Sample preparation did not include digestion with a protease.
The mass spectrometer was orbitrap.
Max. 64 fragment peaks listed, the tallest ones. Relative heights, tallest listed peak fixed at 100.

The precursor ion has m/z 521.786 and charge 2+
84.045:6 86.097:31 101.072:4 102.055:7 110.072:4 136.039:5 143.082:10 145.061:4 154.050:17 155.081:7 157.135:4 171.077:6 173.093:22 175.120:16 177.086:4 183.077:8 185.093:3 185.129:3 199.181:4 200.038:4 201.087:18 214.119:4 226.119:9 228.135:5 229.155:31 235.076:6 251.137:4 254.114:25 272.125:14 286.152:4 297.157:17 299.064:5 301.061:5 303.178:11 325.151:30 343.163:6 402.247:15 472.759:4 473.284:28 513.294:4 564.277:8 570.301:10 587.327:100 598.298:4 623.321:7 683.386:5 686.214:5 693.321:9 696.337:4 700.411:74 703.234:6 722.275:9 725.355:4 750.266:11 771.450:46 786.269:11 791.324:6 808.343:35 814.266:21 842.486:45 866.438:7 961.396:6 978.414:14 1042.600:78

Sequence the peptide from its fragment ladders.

The 2+ precursor at m/z 521.786 corresponds to a neutral mass of 1041.557 Da.

y series | from C-terminus | start H2O + H+ (19.018):
y1 175.120: +156.102 = R
y2 303.178: +128.058 = Q
y3 402.247: +99.069 = V
y4 473.284: +71.037 = A
y5 587.327: +114.043 = N
y6 700.411: +113.084 = L/I
y7 771.450: +71.039 = A
y8 842.486: +71.036 = A
From the end of the y ladder to the whole peptide (MH+): 200.08 = a gap that fits A + E, or C + P (order open)

b ions, from the N-terminus, starting at a proton (1.007):
b2 201.087: +200.080 = a gap that fits A + E, or C + P (order open)
b3 272.125: +71.038 = A
b4 343.163: +71.038 = A

Sequence with mass gaps: (200.080 Da)AALNAVQR. Leu and Ile weigh the same, so both are written L.

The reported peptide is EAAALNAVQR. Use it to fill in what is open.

EA accounts for the 200.080 gap (calc. 200.080).
The whole peptide comes to 1041.557 Da, against 1041.557 measured.

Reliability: very strong
Matched peaks: {"175.120": "y1", "303.178": "y2", "402.247": "y3", "473.284": "y4", "587.327": "y5", "700.411": "y6", "771.450": "y7", "842.486": "y8", "201.087": "b2", "272.125": "b3", "343.163": "b4", "286.152": "y2-NH3", "570.301": "y5-NH3", "683.386": "y6-NH3", "183.077": "b2-H2O", "254.114": "b3-H2O", "325.151": "b4-H2O", "623.321": "b7-H2O", "102.055": "a1", "173.093": "a2", "143.082": "internal AA", "157.135": "internal AL-CO", "185.129": "internal AL", "214.119": "internal AAA", "228.135": "internal LN", "84.045": "immonium E-H2O", "86.097": "immonium L/I", "101.072": "immonium Q"}